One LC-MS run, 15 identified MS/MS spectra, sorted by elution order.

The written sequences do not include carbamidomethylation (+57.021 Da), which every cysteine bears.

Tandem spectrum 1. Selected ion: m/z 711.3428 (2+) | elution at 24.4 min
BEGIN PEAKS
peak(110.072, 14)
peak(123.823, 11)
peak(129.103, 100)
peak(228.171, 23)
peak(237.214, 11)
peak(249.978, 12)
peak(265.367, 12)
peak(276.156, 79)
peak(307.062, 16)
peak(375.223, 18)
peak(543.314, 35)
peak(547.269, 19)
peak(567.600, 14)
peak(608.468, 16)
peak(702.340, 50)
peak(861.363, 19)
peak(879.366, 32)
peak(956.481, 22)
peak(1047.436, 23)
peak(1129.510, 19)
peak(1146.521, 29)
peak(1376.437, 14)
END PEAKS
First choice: EAQHGNNQPAVKE
Probability: 90%
Assignments: [(110.072, "immonium H"), (228.171, "int VK"), (276.156, "y2"), (375.223, "y3"), (543.314, "y5"), (547.269, "y10^2"), (702.340, "precursor-H2O^2"), (861.363, "b8-H2O"), (879.366, "b8"), (956.481, "y9"), (1129.510, "b11-NH3"), (1146.521, "b11")]

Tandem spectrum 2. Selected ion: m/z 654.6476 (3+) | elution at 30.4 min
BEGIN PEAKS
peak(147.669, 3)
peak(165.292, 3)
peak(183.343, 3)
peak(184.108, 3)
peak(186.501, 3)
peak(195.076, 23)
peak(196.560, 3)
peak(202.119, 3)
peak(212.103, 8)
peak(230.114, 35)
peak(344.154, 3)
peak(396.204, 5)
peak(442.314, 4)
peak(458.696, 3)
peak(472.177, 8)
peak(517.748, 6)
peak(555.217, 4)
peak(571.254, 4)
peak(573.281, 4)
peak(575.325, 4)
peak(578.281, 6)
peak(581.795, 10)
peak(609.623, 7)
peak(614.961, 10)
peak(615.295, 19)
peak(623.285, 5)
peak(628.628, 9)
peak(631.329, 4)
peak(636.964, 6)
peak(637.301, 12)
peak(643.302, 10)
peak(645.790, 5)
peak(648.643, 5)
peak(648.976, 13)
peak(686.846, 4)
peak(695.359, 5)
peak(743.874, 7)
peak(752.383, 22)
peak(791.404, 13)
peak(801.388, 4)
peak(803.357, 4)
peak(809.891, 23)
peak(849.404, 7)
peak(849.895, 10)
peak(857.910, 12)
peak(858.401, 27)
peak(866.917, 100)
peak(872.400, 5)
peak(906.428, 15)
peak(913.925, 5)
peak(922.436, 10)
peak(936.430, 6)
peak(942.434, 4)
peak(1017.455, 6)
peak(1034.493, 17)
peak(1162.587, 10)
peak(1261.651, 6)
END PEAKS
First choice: TQNDNQVKQDSERQGSK
Probability: 99%
Assignments: [(202.119, "a2"), (212.103, "b2-H2O"), (230.114, "b2"), (344.154, "b3"), (396.204, "y7^2"), (472.177, "int QNDN"), (517.748, "y9^2"), (555.217, "b5-H2O"), (573.281, "y10-NH3^2"), (575.325, "y5"), (578.281, "y15^3"), (581.795, "y10^2"), (631.329, "y11^2"), (648.643, "precursor-H2O^3"), (648.976, "precursor-NH3^3"), (686.846, "y12-NH3^2"), (695.359, "y12^2"), (743.874, "y13-NH3^2"), (752.383, "y13^2"), (791.404, "y7"), (801.388, "y14-NH3^2"), (809.891, "y14^2"), (857.910, "y15-H2O^2"), (858.401, "y15-NH3^2"), (866.917, "y15^2"), (906.428, "y8"), (922.436, "y16-NH3^2"), (1017.455, "y9-NH3"), (1034.493, "y9"), (1162.587, "y10"), (1261.651, "y11")]

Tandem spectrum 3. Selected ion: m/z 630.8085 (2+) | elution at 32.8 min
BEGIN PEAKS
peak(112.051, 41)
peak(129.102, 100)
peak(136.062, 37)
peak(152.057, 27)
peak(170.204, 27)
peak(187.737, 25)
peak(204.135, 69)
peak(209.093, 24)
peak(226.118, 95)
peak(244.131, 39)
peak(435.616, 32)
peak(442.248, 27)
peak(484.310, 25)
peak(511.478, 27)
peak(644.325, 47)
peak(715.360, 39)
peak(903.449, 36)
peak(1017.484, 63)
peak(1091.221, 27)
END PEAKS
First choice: DKNSTAPDDIGK
Probability: 90%
Assignments: [(129.102, "y1-H2O"), (204.135, "y2"), (226.118, "b2-H2O"), (244.131, "b2"), (644.325, "y6"), (715.360, "y7"), (903.449, "y9"), (1017.484, "y10")]

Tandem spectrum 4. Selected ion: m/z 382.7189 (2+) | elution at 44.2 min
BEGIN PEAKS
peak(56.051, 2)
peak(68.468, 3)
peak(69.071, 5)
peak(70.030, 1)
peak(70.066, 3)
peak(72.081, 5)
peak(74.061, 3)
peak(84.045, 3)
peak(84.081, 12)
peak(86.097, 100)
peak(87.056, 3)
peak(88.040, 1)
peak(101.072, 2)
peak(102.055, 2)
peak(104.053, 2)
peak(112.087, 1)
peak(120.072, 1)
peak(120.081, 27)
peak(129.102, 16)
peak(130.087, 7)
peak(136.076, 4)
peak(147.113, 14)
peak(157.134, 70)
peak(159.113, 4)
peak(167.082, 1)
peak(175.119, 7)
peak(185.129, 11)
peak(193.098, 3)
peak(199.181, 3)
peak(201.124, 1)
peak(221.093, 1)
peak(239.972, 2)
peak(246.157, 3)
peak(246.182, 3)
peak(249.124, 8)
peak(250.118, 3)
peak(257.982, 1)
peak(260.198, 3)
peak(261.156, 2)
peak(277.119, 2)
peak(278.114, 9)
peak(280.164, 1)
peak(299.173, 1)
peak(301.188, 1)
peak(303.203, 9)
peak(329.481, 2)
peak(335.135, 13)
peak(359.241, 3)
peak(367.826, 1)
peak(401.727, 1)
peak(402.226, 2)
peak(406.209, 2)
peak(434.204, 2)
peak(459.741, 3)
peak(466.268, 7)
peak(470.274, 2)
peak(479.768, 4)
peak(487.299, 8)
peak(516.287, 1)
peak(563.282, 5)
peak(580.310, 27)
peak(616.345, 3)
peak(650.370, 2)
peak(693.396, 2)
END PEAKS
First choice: AINYGVK
Probability: 99%
Assignments: [(72.081, "immonium V"), (84.081, "immonium K-NH3"), (86.097, "immonium L/I"), (87.056, "immonium N"), (129.102, "y1-H2O"), (130.087, "y1-NH3"), (136.076, "immonium Y"), (147.113, "y1"), (157.134, "a2"), (185.129, "b2"), (193.098, "int YG-CO"), (221.093, "int YG"), (246.182, "y2"), (250.118, "int NY-CO"), (278.114, "int NY"), (299.173, "b3"), (303.203, "y3"), (335.135, "int NYG"), (434.204, "int NYGV"), (466.268, "y4"), (563.282, "y5-NH3"), (580.310, "y5"), (693.396, "y6")]

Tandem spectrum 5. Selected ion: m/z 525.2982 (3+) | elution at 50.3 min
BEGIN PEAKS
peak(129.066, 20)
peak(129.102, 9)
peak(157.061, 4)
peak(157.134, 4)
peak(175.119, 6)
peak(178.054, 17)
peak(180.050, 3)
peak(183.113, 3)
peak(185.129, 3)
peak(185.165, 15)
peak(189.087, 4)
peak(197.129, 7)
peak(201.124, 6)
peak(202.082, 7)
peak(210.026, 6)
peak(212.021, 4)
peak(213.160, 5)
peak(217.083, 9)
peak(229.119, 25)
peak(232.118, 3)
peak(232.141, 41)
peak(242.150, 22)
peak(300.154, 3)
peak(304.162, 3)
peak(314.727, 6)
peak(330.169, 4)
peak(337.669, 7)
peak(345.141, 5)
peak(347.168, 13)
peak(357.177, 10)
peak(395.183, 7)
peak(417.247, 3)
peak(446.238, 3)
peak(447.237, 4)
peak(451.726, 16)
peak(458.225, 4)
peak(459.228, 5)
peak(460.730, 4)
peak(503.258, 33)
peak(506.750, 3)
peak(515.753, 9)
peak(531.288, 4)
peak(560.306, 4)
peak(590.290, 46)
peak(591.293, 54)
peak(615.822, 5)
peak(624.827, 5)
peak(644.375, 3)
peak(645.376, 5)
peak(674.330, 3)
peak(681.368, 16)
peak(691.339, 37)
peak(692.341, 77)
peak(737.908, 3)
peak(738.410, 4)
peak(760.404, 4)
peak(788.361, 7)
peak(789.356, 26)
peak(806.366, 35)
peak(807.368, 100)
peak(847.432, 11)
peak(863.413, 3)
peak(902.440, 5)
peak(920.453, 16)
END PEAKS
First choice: VIIEKKEQEQTTK
Probability: 90%
Assignments: [(129.102, "y1-H2O"), (185.165, "a2"), (213.160, "b2"), (560.306, "y9^2"), (615.822, "y10-H2O^2"), (624.827, "y10^2"), (681.368, "y11^2"), (737.908, "y12^2"), (738.410, "y12^2 13C"), (863.413, "y7")]
Probably co-isolated: GALDTSGVDGR, charge 2, m/z 524.26; its peaks: b2 129.066, y1 175.119, y2 232.141, b3 242.150, y3 347.168, b4 357.177, y4 446.238, b5 458.225, y5 503.258, y6 590.290, y7 691.339, y8 806.366

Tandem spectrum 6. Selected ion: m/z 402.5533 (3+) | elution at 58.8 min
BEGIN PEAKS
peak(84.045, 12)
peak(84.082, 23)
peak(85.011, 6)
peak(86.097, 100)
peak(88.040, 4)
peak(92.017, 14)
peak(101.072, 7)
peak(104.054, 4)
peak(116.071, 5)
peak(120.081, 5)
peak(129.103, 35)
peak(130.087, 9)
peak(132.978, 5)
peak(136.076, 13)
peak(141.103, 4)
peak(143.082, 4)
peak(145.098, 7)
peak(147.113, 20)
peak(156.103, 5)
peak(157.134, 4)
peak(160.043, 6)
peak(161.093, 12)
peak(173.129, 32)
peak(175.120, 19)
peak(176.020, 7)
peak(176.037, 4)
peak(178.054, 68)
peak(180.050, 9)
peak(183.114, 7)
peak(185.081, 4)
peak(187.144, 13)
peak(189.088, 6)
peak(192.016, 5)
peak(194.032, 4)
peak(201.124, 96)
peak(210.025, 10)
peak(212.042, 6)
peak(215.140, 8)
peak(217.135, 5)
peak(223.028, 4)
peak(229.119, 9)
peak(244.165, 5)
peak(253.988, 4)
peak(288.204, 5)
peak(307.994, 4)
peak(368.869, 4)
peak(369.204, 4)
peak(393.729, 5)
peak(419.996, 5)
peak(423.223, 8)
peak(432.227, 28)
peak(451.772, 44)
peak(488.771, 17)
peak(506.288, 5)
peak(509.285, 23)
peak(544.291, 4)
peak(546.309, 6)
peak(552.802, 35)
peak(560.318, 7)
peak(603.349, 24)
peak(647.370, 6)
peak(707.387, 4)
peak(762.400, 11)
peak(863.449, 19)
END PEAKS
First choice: TSDQRKAMLR
Probability: 85%
Competing matches: DIITDEDKKK isolated at M+1 (prob. 10%)
The fragments do not clearly separate these candidates.
Assignments (top candidate): [(84.045, "immonium Q-NH3"), (84.082, "immonium K-NH3"), (86.097, "immonium L/I"), (88.040, "immonium D"), (101.072, "immonium Q"), (104.054, "immonium M"), (161.093, "a2"), (175.120, "y1"), (189.088, "b2"), (288.204, "y2"), (368.869, "y9^3"), (369.204, "y9^3 13C"), (451.772, "y7^2"), (509.285, "y8^2"), (544.291, "y9-NH3^2"), (552.802, "y9^2")]

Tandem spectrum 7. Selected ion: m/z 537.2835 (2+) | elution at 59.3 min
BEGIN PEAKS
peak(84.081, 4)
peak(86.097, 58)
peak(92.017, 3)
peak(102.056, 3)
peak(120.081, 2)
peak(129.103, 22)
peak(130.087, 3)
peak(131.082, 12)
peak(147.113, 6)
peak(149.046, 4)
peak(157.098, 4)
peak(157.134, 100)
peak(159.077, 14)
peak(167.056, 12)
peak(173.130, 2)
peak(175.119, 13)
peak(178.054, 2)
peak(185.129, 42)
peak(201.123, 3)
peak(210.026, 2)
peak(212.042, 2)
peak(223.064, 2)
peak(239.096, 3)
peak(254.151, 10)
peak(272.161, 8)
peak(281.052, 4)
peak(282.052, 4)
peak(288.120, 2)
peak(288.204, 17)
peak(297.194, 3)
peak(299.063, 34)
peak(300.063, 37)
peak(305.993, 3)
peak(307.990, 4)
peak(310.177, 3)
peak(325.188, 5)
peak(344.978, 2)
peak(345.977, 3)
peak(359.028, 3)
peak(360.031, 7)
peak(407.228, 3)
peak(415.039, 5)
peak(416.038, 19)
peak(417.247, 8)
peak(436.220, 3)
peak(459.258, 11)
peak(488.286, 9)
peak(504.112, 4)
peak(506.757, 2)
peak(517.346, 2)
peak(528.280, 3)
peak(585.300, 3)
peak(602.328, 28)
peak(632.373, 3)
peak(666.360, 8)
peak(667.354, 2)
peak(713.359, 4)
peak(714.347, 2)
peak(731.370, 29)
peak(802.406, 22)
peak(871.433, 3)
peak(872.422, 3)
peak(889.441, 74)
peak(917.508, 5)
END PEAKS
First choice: ALSAENAELR
Probability: 99%
Assignments: [(86.097, "immonium L/I"), (102.056, "immonium E"), (131.082, "int SA-CO"), (157.134, "a2"), (159.077, "int SA"), (173.130, "int LS-CO"), (175.119, "y1"), (185.129, "b2"), (201.123, "int LS"), (254.151, "b3-H2O"), (272.161, "b3"), (288.120, "int SAE"), (288.204, "y2"), (325.188, "b4-H2O"), (417.247, "y3"), (436.220, "y8-H2O^2"), (488.286, "y4"), (528.280, "precursor-H2O^2"), (585.300, "y5-NH3"), (602.328, "y5"), (713.359, "y6-H2O"), (714.347, "y6-NH3"), (731.370, "y6"), (802.406, "y7"), (871.433, "y8-H2O"), (872.422, "y8-NH3"), (889.441, "y8")]

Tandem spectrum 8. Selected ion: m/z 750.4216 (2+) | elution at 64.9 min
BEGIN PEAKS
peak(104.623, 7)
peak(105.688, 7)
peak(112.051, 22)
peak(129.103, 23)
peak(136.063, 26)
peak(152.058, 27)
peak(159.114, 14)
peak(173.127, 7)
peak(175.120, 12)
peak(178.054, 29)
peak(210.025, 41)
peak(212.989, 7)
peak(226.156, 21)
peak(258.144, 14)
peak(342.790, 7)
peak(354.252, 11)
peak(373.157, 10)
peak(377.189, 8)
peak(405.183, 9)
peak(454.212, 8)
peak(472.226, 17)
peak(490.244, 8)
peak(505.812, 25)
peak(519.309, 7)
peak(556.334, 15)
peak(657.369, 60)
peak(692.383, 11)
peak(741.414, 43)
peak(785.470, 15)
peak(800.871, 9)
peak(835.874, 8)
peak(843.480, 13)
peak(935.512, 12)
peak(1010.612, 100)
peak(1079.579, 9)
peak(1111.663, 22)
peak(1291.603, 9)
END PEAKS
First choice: VGTMTPKKPNSALR
Probability: 90%
Assignments: [(129.103, "a2"), (175.120, "y1"), (226.156, "int PK"), (258.144, "b3"), (354.252, "int PKK"), (472.226, "b5-H2O"), (505.812, "y9^2"), (556.334, "y10^2"), (657.369, "y6"), (692.383, "y13-NH3^2"), (741.414, "precursor-H2O^2"), (785.470, "y7"), (843.480, "b8"), (1010.612, "y9"), (1111.663, "y10")]

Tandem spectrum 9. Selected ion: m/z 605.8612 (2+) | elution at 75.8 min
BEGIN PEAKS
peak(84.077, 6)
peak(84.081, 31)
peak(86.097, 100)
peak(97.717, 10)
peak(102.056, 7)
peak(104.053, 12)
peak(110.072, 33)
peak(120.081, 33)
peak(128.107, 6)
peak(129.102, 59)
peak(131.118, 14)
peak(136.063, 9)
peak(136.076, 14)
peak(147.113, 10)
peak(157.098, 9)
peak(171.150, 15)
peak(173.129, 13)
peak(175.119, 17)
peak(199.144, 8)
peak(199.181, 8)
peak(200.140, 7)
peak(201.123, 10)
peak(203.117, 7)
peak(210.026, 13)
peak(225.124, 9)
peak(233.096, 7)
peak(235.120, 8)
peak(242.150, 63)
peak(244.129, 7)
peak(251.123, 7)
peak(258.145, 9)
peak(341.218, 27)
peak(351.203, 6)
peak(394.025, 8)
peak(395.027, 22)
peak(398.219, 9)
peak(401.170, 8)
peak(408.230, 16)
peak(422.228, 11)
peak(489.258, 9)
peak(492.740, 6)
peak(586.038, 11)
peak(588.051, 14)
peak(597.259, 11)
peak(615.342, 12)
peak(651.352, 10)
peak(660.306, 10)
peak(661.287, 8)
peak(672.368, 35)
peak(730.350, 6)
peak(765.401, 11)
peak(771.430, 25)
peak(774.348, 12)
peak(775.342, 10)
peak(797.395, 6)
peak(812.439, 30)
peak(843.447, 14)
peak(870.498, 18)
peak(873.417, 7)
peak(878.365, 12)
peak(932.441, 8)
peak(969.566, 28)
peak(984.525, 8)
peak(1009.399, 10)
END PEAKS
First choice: IQVVVGPGTVNK
Probability: 99%
Assignments: [(84.081, "immonium K-NH3"), (86.097, "immonium L/I"), (129.102, "y1-H2O"), (147.113, "y1"), (225.124, "b2-NH3"), (242.150, "b2"), (244.129, "y2-NH3"), (258.145, "int GTV"), (341.218, "b3"), (615.342, "y6"), (672.368, "y7"), (771.430, "y8"), (870.498, "y9"), (969.566, "y10")]

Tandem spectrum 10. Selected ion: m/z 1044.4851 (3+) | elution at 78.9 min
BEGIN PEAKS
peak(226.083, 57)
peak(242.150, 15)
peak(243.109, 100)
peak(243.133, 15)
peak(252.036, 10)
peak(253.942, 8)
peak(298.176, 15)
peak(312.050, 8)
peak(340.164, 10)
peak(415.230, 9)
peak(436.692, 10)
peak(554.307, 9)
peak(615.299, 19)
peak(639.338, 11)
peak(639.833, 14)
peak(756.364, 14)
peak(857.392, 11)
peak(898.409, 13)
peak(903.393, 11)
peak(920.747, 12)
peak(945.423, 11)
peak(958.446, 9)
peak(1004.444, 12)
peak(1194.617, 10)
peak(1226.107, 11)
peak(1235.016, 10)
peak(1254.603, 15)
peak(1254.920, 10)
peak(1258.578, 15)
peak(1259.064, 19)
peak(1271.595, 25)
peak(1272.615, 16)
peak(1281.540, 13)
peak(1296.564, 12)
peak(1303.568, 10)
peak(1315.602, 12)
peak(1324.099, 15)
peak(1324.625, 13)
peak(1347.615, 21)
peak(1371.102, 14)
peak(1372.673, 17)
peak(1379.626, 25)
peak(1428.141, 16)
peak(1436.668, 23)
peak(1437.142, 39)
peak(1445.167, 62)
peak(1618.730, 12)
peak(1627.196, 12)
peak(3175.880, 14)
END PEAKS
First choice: NQPVTSETPEKACTSETPKTPEETDNQL
Probability: 90%
Assignments: [(226.083, "b2-NH3"), (242.150, "y2-H2O"), (243.109, "b2"), (243.133, "y2-NH3"), (298.176, "int PVT"), (340.164, "b3"), (615.299, "int PVTSET"), (756.364, "b7"), (857.392, "b8"), (945.423, "y8"), (1254.603, "y11-NH3"), (1271.595, "y11"), (1296.564, "y23^2"), (1371.102, "b25-NH3^2"), (1372.673, "y12"), (1379.626, "b25^2"), (1428.141, "b26-NH3^2"), (1436.668, "b26^2"), (1445.167, "y26^2")]

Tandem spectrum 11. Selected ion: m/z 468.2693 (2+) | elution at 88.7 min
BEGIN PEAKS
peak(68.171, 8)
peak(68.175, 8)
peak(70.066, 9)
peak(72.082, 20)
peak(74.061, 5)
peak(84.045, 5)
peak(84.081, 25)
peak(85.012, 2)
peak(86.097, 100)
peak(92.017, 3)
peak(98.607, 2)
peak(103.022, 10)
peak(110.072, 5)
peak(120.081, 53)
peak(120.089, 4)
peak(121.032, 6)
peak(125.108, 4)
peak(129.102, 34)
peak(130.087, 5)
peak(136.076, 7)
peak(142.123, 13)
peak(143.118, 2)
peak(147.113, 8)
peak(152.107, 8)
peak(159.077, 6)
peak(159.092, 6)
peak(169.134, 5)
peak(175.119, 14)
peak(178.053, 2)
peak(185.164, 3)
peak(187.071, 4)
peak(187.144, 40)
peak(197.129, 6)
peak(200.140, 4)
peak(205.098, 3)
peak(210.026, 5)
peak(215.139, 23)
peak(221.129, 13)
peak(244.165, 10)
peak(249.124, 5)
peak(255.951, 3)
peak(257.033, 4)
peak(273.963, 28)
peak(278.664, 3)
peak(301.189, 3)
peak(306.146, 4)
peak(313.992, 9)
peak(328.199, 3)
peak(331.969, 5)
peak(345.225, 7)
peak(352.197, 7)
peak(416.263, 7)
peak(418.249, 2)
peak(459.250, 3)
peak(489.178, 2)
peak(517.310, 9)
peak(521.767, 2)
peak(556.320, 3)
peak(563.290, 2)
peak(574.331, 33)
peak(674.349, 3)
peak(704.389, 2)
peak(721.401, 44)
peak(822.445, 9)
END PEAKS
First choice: LTFGTAGIR
Probability: 99%
Assignments: [(74.061, "immonium T"), (86.097, "immonium L/I"), (120.081, "immonium F"), (159.077, "int GT"), (175.119, "y1"), (187.144, "a2"), (197.129, "b2-H2O"), (205.098, "int FG"), (215.139, "b2"), (221.129, "int TF-CO"), (249.124, "int TF"), (278.664, "y6-H2O^2"), (306.146, "int TFG"), (328.199, "y3-NH3"), (345.225, "y3"), (352.197, "y7-H2O^2"), (416.263, "y4"), (517.310, "y5"), (556.320, "y6-H2O"), (574.331, "y6"), (721.401, "y7"), (822.445, "y8")]

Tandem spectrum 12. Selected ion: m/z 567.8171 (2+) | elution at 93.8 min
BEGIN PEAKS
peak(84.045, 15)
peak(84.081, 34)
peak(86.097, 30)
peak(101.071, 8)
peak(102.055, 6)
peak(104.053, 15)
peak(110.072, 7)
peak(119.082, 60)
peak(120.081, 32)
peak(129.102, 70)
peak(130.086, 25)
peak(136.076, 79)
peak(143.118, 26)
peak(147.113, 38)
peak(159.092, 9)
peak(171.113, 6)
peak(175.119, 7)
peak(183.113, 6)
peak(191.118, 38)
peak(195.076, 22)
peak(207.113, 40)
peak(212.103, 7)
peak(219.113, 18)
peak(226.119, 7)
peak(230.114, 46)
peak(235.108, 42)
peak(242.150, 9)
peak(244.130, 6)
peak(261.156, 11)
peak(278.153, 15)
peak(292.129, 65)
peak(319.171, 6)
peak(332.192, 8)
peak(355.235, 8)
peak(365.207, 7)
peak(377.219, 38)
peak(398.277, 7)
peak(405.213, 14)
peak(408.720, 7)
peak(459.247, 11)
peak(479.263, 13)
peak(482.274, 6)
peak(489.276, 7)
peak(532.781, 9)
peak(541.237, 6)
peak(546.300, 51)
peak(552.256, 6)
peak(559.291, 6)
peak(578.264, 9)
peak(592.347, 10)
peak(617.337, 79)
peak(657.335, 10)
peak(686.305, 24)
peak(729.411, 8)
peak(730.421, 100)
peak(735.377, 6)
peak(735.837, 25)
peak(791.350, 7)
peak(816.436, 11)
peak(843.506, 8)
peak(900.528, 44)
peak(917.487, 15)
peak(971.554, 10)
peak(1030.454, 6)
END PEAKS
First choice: YAGILAGGIGSR
Probability: 99%
Assignments: [(86.097, "immonium L/I"), (136.076, "immonium Y"), (143.118, "int GI-CO"), (171.113, "int GI"), (175.119, "y1"), (207.113, "a2"), (235.108, "b2"), (242.150, "int AGI"), (292.129, "b3"), (319.171, "y3"), (355.235, "int AGIL"), (377.219, "a4"), (405.213, "b4"), (489.276, "y5"), (546.300, "y6"), (617.337, "y7"), (730.421, "y8"), (843.506, "y9"), (900.528, "y10"), (971.554, "y11")]
Probably co-isolated: AFTSHLFANK, charge 2, m/z 568.30; its peaks: y1 147.113, b2 219.113, y2 261.156, y3 332.192, y4 479.263, y5 592.347, b6 657.335, y7 816.436, y8 917.487

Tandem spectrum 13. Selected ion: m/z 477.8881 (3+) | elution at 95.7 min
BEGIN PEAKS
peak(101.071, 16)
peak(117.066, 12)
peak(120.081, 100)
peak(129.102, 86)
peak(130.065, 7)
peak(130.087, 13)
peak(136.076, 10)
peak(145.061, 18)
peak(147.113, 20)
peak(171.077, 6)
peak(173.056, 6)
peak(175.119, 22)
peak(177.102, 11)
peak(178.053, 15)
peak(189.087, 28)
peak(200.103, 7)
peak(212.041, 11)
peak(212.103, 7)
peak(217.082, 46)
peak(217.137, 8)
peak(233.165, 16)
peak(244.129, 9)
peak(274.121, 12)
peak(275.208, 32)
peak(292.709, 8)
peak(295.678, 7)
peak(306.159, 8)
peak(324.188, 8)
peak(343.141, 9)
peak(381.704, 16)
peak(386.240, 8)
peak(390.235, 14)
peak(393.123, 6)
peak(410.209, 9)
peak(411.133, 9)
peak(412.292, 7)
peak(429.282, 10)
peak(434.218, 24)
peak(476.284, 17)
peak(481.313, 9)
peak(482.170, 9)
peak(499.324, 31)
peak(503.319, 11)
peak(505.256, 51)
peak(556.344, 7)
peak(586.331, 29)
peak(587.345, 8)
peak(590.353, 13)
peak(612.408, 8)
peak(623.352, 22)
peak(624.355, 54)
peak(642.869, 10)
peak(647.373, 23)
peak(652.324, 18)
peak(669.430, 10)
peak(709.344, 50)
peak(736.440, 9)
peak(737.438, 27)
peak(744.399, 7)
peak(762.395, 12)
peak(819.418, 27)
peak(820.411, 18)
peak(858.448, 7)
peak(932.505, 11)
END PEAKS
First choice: ICSYAQGFAQMR
Probability: 99%
Assignments: [(101.071, "immonium Q"), (120.081, "immonium F"), (136.076, "immonium Y"), (175.119, "y1"), (274.121, "b2"), (306.159, "y2"), (343.141, "b3-H2O"), (393.123, "int CSY-H2O"), (411.133, "int CSY"), (434.218, "y3"), (482.170, "int CSYA"), (505.256, "y4"), (652.324, "y5"), (709.344, "y6")]

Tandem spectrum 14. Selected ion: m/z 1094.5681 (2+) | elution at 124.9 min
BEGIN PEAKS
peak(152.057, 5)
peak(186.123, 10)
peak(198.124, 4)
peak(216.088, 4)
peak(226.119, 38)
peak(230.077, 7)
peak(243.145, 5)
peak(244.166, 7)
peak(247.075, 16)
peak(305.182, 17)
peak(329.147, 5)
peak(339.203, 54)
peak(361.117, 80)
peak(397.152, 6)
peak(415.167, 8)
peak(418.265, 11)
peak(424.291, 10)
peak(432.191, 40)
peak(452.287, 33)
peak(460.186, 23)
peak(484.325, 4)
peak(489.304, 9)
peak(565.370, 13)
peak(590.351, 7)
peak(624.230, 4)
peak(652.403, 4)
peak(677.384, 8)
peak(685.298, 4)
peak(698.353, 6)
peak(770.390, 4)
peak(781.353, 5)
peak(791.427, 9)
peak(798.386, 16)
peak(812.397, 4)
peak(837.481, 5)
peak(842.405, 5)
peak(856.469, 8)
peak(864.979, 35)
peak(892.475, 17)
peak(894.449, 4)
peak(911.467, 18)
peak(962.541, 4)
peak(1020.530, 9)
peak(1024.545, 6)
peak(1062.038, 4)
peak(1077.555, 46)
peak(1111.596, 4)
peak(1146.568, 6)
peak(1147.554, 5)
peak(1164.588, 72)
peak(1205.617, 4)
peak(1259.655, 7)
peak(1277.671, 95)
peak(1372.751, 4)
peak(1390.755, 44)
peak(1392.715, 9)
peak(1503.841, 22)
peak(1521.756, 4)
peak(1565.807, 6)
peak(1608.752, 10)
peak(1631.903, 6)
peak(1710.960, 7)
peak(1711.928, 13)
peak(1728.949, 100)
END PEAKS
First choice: MDNVPQLILSGQTNSTALGTK
Probability: 99%
Assignments: [(198.124, "int PQ-CO"), (226.119, "int PQ"), (230.077, "int DN"), (247.075, "b2"), (305.182, "y3"), (329.147, "int DNV"), (339.203, "int PQL"), (361.117, "b3"), (418.265, "y4"), (432.191, "a4"), (452.287, "int PQLI"), (460.186, "b4"), (489.304, "y5"), (565.370, "int PQLIL"), (590.351, "y6"), (652.403, "int PQLILS"), (677.384, "y7"), (685.298, "b6"), (770.390, "a7"), (781.353, "b7-NH3"), (791.427, "y8"), (798.386, "b7"), (856.469, "y17-NH3^2"), (864.979, "y17^2"), (892.475, "y9"), (911.467, "b8"), (1020.530, "y10"), (1024.545, "b9"), (1077.555, "y11"), (1146.568, "y12-H2O"), (1147.554, "y12-NH3"), (1164.588, "y12"), (1259.655, "y13-H2O"), (1277.671, "y13"), (1372.751, "y14-H2O"), (1390.755, "y14"), (1503.841, "y15"), (1631.903, "y16"), (1711.928, "y17-NH3"), (1728.949, "y17")]

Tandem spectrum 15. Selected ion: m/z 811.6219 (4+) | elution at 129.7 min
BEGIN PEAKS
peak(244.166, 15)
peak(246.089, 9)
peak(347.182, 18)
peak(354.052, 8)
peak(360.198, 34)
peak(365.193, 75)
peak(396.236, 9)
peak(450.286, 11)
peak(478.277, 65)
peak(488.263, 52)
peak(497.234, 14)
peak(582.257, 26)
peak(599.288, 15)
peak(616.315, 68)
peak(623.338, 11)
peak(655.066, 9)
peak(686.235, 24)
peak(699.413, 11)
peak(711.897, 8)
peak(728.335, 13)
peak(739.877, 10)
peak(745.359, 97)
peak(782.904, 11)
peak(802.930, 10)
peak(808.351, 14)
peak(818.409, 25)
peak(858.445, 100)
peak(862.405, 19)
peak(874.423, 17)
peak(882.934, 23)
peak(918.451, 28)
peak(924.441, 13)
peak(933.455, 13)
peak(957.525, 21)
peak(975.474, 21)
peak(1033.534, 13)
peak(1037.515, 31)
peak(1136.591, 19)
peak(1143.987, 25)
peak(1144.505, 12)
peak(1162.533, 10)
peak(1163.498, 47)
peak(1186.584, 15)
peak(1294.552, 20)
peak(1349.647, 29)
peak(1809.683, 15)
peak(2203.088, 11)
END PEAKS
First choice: NIHIPNGDADDMNAEASKYNDVLEQQGQR isolated at M+1
Probability: 90%
Assignments: [(246.089, "int MN"), (347.182, "b3-H2O"), (360.198, "y3"), (365.193, "b3"), (450.286, "a4"), (478.277, "b4"), (488.263, "y4"), (599.288, "y5-NH3"), (616.315, "y5"), (728.335, "y6-NH3"), (745.359, "y6"), (782.904, "y13^2"), (818.409, "y14^2"), (858.445, "y7"), (874.423, "y15-NH3^2"), (882.934, "y15^2"), (918.451, "y16^2"), (957.525, "y8"), (975.474, "y17^2"), (1144.505, "b11-H2O"), (1162.533, "b11"), (1186.584, "y10"), (1349.647, "y11")]

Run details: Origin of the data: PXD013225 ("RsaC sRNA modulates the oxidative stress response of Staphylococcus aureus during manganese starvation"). Origin (species): Staphylococcus aureus. Cytoplasmic protein extracts from cells grown 6 h, trypsin digestion, label-free spectral count nanoLC-MS/MS (TripleTOF 5600 or Q Exactive), in triplicate. Recorded for this sample: material: cytoplasmic proteins; method: label-free nanoLC-MS/MS. The peptides result from digestion with trypsin.